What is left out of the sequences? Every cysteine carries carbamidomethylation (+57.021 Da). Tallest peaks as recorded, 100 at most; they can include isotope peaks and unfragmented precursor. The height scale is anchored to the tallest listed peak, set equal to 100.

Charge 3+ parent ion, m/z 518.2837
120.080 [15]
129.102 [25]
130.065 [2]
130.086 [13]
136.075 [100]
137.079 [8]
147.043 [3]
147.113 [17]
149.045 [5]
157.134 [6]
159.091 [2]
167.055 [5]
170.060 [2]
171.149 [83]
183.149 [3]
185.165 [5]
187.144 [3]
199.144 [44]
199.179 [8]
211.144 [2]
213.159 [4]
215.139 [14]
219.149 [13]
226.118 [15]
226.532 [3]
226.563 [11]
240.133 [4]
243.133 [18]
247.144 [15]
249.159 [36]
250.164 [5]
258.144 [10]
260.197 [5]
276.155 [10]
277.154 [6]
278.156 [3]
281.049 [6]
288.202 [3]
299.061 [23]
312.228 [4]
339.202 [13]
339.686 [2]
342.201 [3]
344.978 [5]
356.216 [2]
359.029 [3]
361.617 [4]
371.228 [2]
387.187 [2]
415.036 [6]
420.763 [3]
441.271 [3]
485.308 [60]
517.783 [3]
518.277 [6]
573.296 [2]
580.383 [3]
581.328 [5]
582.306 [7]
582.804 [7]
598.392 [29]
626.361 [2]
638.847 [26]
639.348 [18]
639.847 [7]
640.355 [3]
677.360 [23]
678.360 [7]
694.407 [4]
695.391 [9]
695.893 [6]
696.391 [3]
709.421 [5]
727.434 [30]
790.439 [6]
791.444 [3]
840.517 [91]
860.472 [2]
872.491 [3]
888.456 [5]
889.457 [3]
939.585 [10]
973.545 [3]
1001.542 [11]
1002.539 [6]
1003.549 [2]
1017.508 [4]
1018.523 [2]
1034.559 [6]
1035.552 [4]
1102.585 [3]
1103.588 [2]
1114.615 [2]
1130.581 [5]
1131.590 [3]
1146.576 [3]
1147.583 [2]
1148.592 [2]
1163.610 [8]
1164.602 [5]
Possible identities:
- YLIENLRVFEEK - 99%
Modifications: none; Molecular formula: C72H113N17O21; Monoisotopic mass: 1551.8297 Da; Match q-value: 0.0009; Source protein: Adenylosuccinate lyase (Ferpe_1988, H9UEU3); Protein positions: 329-340; Protein's organism: Fervidobacterium pennivorans; Neutral mass: 1551.829 Da
Ions assigned:
147.113  y1
276.155  y2
1034.559  y8
1163.610  y9
582.306  y9++
638.847  y10++
695.391  y11++
277.154  b2
129.102  y1-H2O
130.086  y1-NH3
258.144  y2-H2O
130.065  y2-NH3++
387.187  y3-H2O
1146.576  y9-NH3
573.296  y9-H2O++
249.159  a2
356.216  internal LIE
120.080  Imm-F
136.075  Imm-Y
137.079  Imm-Y isotope
250.164  a2 isotope
278.156  b2 isotope
582.804  y9++ isotope
639.348  y10++ isotope
639.847  y10++ 2nd isotope
640.355  y10++ 3rd isotope
695.893  y11++ isotope
696.391  y11++ 2nd isotope
1147.583  y9-NH3 isotope
1148.592  y9-NH3 2nd isotope

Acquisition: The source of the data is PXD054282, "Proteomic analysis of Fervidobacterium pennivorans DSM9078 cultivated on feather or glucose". The sample under study is from Fervidobacterium pennivorans DSM 9078. The proteins had been digested by trypsin. The spectra were recorded on Orbitrap Exploris 480.